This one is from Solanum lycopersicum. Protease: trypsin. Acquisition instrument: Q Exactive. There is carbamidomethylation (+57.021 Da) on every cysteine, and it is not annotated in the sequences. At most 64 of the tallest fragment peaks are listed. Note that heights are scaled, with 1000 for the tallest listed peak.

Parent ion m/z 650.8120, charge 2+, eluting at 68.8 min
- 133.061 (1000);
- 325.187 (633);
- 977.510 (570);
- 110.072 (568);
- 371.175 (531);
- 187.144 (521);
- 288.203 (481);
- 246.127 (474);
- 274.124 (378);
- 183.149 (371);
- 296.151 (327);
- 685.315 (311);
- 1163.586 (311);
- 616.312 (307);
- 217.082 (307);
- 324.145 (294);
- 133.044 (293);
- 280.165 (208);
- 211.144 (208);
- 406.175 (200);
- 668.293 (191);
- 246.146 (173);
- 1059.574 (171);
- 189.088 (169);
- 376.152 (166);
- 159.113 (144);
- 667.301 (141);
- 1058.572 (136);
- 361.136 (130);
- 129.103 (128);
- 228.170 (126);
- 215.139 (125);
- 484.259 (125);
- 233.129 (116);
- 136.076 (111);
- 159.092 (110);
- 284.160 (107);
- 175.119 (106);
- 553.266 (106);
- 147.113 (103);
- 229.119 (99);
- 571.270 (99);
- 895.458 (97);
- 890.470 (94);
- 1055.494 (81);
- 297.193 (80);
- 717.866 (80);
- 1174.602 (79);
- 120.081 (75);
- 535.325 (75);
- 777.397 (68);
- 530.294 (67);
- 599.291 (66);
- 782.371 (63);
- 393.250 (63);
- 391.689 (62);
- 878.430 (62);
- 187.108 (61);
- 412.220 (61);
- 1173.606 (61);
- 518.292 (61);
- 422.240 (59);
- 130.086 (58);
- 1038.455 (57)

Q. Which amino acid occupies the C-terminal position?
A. N (asparagine).

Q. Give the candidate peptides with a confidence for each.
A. SEGSPLNPICIN - 99%

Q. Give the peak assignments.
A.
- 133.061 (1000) [y_1];
- 325.187 (633) [int(PLN)];
- 977.510 (570) [none];
- 110.072 (568) [none];
- 371.175 (531) [int(PIC)];
- 187.144 (521) [none];
- 288.203 (481) [none];
- 246.127 (474) [none];
- 274.124 (378) [none];
- 183.149 (371) [none];
- 296.151 (327) [none];
- 685.315 (311) [b_7];
- 1163.586 (311) [none];
- 616.312 (307) [y_5];
- 217.082 (307) [b_2];
- 324.145 (294) [none];
- 133.044 (293) [imm C(cam)];
- 280.165 (208) [none];
- 211.144 (208) [none];
- 406.175 (200) [y_3];
- 668.293 (191) [b_7-NH3];
- 246.146 (173) [y_2];
- 1059.574 (171) [none];
- 189.088 (169) [a_2];
- 376.152 (166) [none];
- 159.113 (144) [none];
- 667.301 (141) [b_7-H2O];
- 1058.572 (136) [none];
- 361.136 (130) [b_4];
- 129.103 (128) [none];
- 228.170 (126) [none];
- 215.139 (125) [none];
- 484.259 (125) [int(PICI)];
- 233.129 (116) [none];
- 136.076 (111) [none];
- 159.092 (110) [none];
- 284.160 (107) [none];
- 175.119 (106) [none];
- 553.266 (106) [b_6-H2O];
- 147.113 (103) [none];
- 229.119 (99) [y_2-NH3];
- 571.270 (99) [b_6];
- 895.458 (97) [b_9];
- 890.470 (94) [none];
- 1055.494 (81) [b_10];
- 297.193 (80) [none];
- 717.866 (80) [none];
- 1174.602 (79) [none];
- 120.081 (75) [none];
- 535.325 (75) [int(PLNPI)];
- 777.397 (68) [none];
- 530.294 (67) [none];
- 599.291 (66) [y_5-NH3];
- 782.371 (63) [b_8];
- 393.250 (63) [none];
- 391.689 (62) [none];
- 878.430 (62) [b_9-NH3];
- 187.108 (61) [none];
- 412.220 (61) [int(SPLN)];
- 1173.606 (61) [none];
- 518.292 (61) [none];
- 422.240 (59) [int(PLNP)];
- 130.086 (58) [none];
- 1038.455 (57) [b_10-NH3]

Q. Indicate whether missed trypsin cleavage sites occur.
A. Missed sites: 0.

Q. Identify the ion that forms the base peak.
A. m/z 133.061, ion y_1, the last residue (N), charge 1+.

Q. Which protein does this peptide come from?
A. Wound-induced proteinase inhibitor 2 (P05119), residues 43 to 54; it is shared, with other genes numbering 1.

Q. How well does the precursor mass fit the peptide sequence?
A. The calculated m/z is 650.8137, so the error is -2.7 ppm.